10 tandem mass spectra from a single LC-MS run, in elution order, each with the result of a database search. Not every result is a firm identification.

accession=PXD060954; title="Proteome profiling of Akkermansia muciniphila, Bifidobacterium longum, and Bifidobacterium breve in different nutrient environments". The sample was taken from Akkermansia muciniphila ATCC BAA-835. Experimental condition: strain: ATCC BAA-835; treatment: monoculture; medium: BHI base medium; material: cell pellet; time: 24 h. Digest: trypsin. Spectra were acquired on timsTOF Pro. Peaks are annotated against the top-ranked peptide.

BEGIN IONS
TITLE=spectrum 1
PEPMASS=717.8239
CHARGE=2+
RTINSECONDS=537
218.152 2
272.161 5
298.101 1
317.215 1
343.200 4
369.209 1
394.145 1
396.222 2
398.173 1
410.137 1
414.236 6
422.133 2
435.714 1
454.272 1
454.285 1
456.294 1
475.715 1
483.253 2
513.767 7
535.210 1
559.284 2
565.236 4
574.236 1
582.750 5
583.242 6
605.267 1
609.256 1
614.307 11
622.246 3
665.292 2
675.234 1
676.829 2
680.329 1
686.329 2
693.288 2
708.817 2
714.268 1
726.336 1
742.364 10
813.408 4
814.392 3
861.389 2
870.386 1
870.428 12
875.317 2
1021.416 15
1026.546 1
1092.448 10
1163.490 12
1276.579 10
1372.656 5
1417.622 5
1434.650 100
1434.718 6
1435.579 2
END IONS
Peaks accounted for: 218.152 is y2 +AK | 317.215 is y3 +V | 454.272 is y4 +H | 614.307 is y5 +C[Carbamidomethyl] | 742.364 is y6 +Q | 813.408 is y7 +A | 870.428 is y8 +G | 435.714 is y8(2+) | 1021.416 is y9 +C[Trioxidation] | 1092.448 is y10 +A | 1163.490 is y11 +A | 1276.579 is y12 +L | 272.161 is b3 +SAL | 343.200 is b4 +A | 414.236 is b5 +A | 565.236 is b6 +C[Trioxidation] | 622.246 is b7 +G | 693.288 is b8 +A | 609.256 is b12(2+) | 396.222 is b5-18 | 665.292 is a8 | 708.817 is precursor-18(2+) | 1434.650 is precursor
What it could be:
1. SALAAC[Trioxidation]GAQC[Carbamidomethyl]HVAK - 0.90

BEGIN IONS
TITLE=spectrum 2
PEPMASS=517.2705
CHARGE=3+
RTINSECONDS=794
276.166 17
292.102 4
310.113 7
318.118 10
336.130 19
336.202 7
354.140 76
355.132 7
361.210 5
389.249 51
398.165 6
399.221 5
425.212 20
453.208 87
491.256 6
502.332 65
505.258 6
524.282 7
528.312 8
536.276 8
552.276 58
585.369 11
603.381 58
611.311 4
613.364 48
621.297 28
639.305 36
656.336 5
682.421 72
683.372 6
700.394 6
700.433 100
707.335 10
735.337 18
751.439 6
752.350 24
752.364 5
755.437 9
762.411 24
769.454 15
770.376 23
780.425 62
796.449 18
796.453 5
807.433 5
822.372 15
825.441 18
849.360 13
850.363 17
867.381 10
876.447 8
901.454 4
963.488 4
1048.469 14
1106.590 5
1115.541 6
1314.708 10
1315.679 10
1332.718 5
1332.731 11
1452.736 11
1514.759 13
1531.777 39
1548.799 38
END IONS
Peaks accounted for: 276.166 is y2 +TR | 389.249 is y3 +L | 502.332 is y4 +L | 603.381 is y5 +T | 700.433 is y6 +P | 354.140 is b3 +DTH | 453.208 is b4 +V | 552.276 is b5 +V | 639.305 is b6 +S | 850.363 is b8 +NN[Ammonia-loss] | 1048.469 is b10 +PT | 585.369 is y5-18 | 682.421 is y6-18 | 780.425 is y7-17 | 491.256 is y9-17(2+) | 336.130 is b3-18 | 621.297 is b6-18 | 735.337 is b7-18 | 425.212 is a4 | 524.282 is a5 | 611.311 is a6 | 822.372 is a8 | 336.202 is int. HVV | 398.165 is int. VSNN[Ammonia-loss]
What it could be:
1. DTHVVSNN[Ammonia-loss]PTLLTR - 0.75

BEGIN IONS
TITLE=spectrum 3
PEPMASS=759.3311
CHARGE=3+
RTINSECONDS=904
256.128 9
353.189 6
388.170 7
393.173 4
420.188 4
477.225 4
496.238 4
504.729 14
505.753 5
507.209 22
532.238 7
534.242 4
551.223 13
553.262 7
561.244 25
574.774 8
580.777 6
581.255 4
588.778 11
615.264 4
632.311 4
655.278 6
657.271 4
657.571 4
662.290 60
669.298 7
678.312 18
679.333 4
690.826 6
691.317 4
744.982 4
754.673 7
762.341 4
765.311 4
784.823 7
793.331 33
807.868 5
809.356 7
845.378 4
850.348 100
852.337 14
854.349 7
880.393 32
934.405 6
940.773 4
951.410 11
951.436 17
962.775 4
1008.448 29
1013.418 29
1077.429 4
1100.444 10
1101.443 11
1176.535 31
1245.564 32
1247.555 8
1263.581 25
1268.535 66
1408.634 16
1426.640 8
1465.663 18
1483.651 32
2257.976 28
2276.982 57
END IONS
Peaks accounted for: 561.244 is y5 | 662.290 is y6 +T | 793.331 is y7 +M | 850.348 is y8 +G | 1013.418 is y9 +Y | 507.209 is y9(2+) | 1100.444 is y10 +S | 1268.535 is y12 +PA | 678.312 is b6 | 809.356 is b7 +M | 880.393 is b8 +A | 951.436 is b9 +A | 1008.448 is b10 +G | 504.729 is b10(2+) | 553.262 is b11(2+) +P | 1176.535 is b12 +A | 588.778 is b12(2+) | 1263.581 is b13 +S | 1426.640 is b14 +Y | 1483.651 is b15 +G | 807.868 is b16(2+) +M | 388.170 is y7-18(2+) | 934.405 is b9-17 | 1245.564 is b13-18 | 1408.634 is b14-18 | 1465.663 is b15-18 | 256.128 is int. PAS | 1101.443 is y10 M+1
What it could be:
1. TLHPDNMAAGPASYGMTDT[Dehydrated]MGR - 0.55
2. TLHPDNMAAGPASYGMTD[Dehydrated]TMGR - 0.30
Positional isomers that this scan does not fully resolve.

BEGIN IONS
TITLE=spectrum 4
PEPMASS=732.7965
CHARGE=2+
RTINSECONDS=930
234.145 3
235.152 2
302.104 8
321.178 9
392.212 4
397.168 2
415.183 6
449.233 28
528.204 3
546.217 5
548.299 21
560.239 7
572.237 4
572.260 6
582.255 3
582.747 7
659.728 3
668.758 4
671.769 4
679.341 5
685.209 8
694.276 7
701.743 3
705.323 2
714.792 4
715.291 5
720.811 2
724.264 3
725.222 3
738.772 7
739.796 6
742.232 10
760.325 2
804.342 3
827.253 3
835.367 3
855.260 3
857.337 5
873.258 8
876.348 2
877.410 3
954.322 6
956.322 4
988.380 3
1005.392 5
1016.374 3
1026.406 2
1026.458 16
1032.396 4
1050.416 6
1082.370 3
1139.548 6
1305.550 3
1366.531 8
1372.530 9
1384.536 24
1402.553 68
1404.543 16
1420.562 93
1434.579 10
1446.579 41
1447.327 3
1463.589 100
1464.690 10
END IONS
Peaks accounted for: 234.145 is y2 +SK | 321.178 is y3 +S | 392.212 is y4 +A | 449.233 is y5 +G | 548.299 is y6 +V | 679.341 is y7 +M | 1050.416 is y10 +MD[Cation:Al]T | 582.255 is y11(2+) +I | 302.104 is b3 +DGE | 415.183 is b4 +I | 546.217 is b5 +M | 685.209 is b6 +D[Cation:Al] | 1016.374 is b9 +TMV | 1032.396 is y10-18 | 397.168 is b4-18 | 528.204 is b5-18
What it could be:
1. DGEIMDTMVGASSK with an aluminium ion in place of three protons (+23.958 Da) (unlocalised) - 0.90

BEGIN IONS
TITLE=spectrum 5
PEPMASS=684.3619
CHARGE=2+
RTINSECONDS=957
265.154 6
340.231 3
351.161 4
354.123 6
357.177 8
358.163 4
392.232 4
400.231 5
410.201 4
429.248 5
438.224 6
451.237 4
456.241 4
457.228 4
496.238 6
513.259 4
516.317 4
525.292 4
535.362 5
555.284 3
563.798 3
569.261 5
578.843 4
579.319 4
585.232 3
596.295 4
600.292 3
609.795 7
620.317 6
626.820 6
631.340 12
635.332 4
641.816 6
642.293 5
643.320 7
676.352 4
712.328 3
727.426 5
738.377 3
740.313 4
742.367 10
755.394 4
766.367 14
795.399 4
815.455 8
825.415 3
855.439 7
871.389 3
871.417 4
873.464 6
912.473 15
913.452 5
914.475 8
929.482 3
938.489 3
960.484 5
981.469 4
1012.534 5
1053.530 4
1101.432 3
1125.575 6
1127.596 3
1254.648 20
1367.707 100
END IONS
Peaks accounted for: 516.317 is y5 | 631.340 is y6 +D | 742.367 is y7 +E[Dehydrated] | 855.439 is y8 +I | 912.473 is y9 +G | 1125.575 is y11 +NV | 1254.648 is y12 +E | 357.177 is b3 +LEN | 456.241 is b4 +V | 513.259 is b5 +G | 438.224 is b4-18 | 496.238 is b5-17 | 1367.707 is precursor
What it could be:
1. LENVGIE[Dehydrated]DLGQAK - 0.80
2. LENVGIED[Dehydrated]LGQAK - 0.05
Positional isomers that this scan does not fully resolve.

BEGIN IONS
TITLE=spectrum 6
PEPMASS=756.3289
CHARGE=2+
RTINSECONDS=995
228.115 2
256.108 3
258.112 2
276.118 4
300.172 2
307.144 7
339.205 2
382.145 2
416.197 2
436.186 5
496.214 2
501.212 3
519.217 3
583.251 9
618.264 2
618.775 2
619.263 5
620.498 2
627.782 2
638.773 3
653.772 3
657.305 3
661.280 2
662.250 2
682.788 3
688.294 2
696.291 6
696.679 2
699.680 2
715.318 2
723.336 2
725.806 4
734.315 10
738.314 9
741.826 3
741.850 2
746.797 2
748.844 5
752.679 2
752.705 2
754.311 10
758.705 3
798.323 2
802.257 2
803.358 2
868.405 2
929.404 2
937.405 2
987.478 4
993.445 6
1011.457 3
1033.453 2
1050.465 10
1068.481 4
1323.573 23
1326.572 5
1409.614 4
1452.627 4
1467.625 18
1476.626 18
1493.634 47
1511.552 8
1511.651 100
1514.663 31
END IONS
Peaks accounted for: 307.144 is y2 +C[Carbamidomethyl]K | 436.186 is y3 +E | 583.251 is y4 +F | 754.311 is y6 +GN | 993.445 is y9 +GS[Dehydrated]L | 1050.465 is y10 +G | 618.775 is y11(2+) +W | 1323.573 is y12 +S | 276.118 is b3 +TSS | 519.217 is b5 +WG | 929.404 is b10 | 653.772 is y12-17(2+) | 258.112 is b3-18 | 501.212 is b5-18 | 1511.651 is precursor
What it could be:
1. TSSWGGS[Dehydrated]LGNFEC[Carbamidomethyl]K - 0.55
2. TSS[Dehydrated]WGGSLGNFEC[Carbamidomethyl]K - 0.25
Positional isomers that this scan does not fully resolve.

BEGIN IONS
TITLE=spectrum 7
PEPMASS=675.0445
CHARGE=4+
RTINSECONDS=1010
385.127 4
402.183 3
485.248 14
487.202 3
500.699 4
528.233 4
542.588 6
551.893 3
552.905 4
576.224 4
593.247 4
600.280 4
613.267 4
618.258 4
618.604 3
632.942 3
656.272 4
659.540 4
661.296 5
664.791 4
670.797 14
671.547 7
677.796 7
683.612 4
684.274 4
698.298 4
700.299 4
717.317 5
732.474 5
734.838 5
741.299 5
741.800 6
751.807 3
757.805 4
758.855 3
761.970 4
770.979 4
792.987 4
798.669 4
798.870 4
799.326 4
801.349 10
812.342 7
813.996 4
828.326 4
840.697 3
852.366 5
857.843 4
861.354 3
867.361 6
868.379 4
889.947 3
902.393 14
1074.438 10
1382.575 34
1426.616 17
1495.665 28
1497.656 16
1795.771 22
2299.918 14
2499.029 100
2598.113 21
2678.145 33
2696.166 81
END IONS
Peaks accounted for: no ion series assigned
What it could be: none found

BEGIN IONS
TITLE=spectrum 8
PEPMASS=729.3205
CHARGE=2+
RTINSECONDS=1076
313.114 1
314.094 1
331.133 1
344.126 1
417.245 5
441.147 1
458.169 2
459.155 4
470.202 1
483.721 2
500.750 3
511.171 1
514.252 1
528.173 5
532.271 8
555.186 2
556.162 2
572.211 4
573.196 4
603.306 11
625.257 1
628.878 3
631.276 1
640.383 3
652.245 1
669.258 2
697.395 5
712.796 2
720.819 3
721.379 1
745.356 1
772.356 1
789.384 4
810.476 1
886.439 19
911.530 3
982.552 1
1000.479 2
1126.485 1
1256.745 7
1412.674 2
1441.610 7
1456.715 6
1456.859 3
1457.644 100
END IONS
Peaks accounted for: 417.245 is y3 +IER | 532.271 is y4 +D | 603.306 is y5 +A | 789.384 is y6 +W | 886.439 is y7 +P | 1000.479 is y8 +N | 500.750 is y8(2+) | 458.169 is b4 | 572.211 is b5 +N | 669.258 is b6 +P | 772.356 is y6-17 | 344.126 is b3-17 | 441.147 is b4-17 | 555.186 is b5-17 | 652.245 is b6-17 | 720.819 is precursor-17(2+) | 1457.644 is precursor | 313.114 is int. TD[Dehydrated]N | 470.202 is int. PWAD
What it could be:
1. QMTD[Dehydrated]NPWADIER - 0.75
2. QMT[Dehydrated]DNPWADIER - 0.15
Positional isomers that this scan does not fully resolve.

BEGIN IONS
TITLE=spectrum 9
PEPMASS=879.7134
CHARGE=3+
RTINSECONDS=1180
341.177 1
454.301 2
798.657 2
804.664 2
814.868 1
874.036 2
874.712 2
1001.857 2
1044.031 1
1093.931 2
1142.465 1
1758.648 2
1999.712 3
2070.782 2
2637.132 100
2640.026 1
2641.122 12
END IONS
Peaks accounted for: 1999.712 is y17 | 2070.782 is y18 +A | 454.301 is b4 | 874.036 is precursor-17(3+) | 2637.132 is precursor
What it could be:
1. LLQVLAPDEQGFYDEGM[Oxidation]GETNEK with a calcium ion in place of two protons (+37.947 Da); the site is not settled - 0.40

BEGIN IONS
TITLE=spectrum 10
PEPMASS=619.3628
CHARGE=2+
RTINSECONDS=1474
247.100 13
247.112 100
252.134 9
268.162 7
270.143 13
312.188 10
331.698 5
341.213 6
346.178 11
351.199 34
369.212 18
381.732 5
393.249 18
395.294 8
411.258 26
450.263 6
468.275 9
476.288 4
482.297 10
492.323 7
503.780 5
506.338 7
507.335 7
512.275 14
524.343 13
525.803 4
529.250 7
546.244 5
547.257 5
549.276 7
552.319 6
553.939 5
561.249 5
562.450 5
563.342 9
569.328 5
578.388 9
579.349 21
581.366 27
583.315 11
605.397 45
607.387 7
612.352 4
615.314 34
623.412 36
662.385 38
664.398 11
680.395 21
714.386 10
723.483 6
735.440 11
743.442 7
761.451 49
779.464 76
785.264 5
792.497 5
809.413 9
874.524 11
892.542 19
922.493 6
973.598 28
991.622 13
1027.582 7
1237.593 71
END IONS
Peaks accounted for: 247.112 is y2 +PM | 346.178 is y3 +V | 615.314 is y6 +PAT | 714.386 is y7 +V | 524.343 is b5 | 623.412 is b6 +V | 892.542 is b9 +PAT | 991.622 is b10 +V | 506.338 is b5-18 | 605.397 is b6-18 | 874.524 is b9-18 | 973.598 is b10-18 | 252.134 is int. PAT-18 | 270.143 is int. PAT | 369.212 is int. TVPA | 411.258 is int. VPLT | 579.349 is int. PLTVPA
What it could be:
1. IVPLTVPATVPM - 0.70